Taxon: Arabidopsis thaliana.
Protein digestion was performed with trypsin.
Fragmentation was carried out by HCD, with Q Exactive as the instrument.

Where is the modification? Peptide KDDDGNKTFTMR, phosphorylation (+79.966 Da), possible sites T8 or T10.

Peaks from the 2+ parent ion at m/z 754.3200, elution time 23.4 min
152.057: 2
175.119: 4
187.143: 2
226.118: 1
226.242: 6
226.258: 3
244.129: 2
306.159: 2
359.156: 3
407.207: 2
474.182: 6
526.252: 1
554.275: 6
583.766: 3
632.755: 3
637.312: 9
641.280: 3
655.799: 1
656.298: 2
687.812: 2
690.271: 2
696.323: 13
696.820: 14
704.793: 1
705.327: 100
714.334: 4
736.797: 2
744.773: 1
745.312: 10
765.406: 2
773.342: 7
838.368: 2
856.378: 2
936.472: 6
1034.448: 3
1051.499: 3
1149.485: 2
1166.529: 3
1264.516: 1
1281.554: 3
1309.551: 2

T8 bears the modification, and the peptide is KDDDGNKT(+79.97)FTMR. On the basis of y3 at 407.207 and y4 at 554.275, the site that fits is T8, not T10.

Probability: 0.99
Annotation: {"705.327": "precursor-H3PO4^2", "745.312": "precursor-H2O^2", "637.312": "y5-H3PO4", "773.342": "b7", "474.182": "b4", "554.275": "y4", "936.472": "y8-H3PO4", "175.119": "y1", "632.755": "y10^2", "641.280": "y11-H3PO4^2", "1034.448": "y8", "359.156": "b3", "583.766": "y10-H3PO4^2", "1051.499": "y9-H3PO4", "1166.529": "y10-H3PO4", "1281.554": "y11-H3PO4", "244.129": "b2", "407.207": "y3", "690.271": "y11^2", "765.406": "y6-H3PO4", "856.378": "b8-H3PO4", "306.159": "y2", "1149.485": "y9", "226.118": "b2-H2O", "526.252": "y9-H3PO4^2"}